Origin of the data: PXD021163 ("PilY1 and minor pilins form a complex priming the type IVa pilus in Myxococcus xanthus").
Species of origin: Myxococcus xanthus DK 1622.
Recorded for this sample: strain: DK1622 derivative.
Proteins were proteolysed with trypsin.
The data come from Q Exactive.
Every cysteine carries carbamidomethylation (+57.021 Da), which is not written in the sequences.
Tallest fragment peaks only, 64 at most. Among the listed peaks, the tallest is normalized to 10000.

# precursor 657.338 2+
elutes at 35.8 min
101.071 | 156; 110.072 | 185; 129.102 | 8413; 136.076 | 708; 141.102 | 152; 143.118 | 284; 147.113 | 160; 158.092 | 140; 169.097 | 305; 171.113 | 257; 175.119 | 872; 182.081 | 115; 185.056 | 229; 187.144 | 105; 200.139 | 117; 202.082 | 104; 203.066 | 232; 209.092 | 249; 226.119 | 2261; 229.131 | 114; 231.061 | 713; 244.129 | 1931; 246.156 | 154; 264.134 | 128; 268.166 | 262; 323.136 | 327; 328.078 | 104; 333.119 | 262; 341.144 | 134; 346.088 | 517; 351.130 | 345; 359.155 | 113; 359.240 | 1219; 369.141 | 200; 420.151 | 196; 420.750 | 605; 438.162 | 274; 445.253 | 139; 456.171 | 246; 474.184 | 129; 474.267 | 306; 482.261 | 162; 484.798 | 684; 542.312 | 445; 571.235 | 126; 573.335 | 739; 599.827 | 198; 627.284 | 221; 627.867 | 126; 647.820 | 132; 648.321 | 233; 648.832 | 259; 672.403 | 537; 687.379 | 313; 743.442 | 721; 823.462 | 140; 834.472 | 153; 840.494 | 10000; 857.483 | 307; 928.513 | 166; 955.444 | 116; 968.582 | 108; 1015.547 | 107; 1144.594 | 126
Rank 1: DDDKPAVVDLAR [high]
PTMs: none | Chemical formula: C55H92N16O21 | Theoretical neutral mass: 1312.6623 Da | Bonds covered: 11 of 11 | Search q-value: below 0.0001 | Protein match: Carbamoyl phosphate synthase large chain (carB, Q1D6Y8) | Species: Myxococcus xanthus | Order taken from the database: none
Fragment matches: 840.494 is y8 | 244.129 is DK internal | 359.240 is y3 | 175.119 is y1 | 573.335 is y5 | 743.442 is y7 | 231.061 is b2 | 484.798 is y9^2 | 420.750 is y8^2 | 672.403 is y6 | 346.088 is b3 | 542.312 is y10^2 | 474.267 is y4 | 169.097 is PA internal | 143.118 is AV-28 internal | 268.166 is PAV internal | 648.832 is p-17^2 | 171.113 is AV internal | 456.171 is b4-18 | 203.066 is a2 | 599.827 is y11^2 | 482.261 is PAVVD internal | 246.156 is y2 | 141.102 is PA-28 internal | 158.092 is y1-17 | 823.462 is y8-17 | 474.184 is b4 | 571.235 is b5 | 955.444 is b9 | 229.131 is y2-17 | 359.155 is DDK internal | 968.582 is y9 | 328.078 is b3-18